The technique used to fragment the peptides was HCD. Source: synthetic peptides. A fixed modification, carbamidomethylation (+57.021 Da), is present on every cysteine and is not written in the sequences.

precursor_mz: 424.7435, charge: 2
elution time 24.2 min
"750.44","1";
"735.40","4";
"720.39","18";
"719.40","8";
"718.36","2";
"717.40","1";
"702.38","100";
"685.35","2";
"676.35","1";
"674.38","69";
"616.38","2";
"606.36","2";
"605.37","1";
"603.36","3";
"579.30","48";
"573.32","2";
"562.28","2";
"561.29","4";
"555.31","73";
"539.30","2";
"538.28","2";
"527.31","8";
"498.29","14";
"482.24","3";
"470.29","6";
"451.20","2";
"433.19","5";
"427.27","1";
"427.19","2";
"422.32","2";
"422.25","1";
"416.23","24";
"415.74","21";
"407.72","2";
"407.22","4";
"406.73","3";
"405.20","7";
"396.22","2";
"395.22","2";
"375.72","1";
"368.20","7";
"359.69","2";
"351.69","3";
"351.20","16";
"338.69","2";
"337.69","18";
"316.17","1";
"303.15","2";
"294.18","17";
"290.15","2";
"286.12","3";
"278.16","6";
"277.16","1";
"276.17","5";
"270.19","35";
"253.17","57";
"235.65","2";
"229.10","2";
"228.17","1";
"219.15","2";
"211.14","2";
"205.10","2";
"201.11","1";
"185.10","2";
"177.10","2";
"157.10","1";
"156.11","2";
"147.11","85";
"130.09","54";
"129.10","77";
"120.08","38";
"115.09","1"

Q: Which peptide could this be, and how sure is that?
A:
1. LRPMGFK (0.99)

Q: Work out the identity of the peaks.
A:
m/z 120.08: F immonium
m/z 129.10: y1-H2O
m/z 130.09: y1-NH3
m/z 147.11: y1
m/z 201.11: int(PM-CO)
m/z 229.10: int(PM)
m/z 253.17: b2-NH3
m/z 270.19: b2
m/z 276.17: y2-H2O
m/z 277.16: y2-NH3
m/z 278.16: b5^2
m/z 286.12: int(PMG)
m/z 290.15: y5^2
m/z 294.18: y2
m/z 351.20: y3
m/z 351.69: b6^2
m/z 359.69: y6-NH3^2
m/z 368.20: y6^2
m/z 415.74: parent-H2O^2
m/z 416.23: parent-NH3^2
m/z 433.19: int(PMGF)
m/z 470.29: a4
m/z 482.24: y4
m/z 498.29: b4
m/z 527.31: a5
m/z 538.28: b5-NH3
m/z 555.31: b5
m/z 579.30: y5
m/z 674.38: a6
m/z 685.35: b6-NH3
m/z 702.38: b6
m/z 735.40: y6

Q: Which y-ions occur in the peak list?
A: y1, y2, y3, y4, y5 and y6.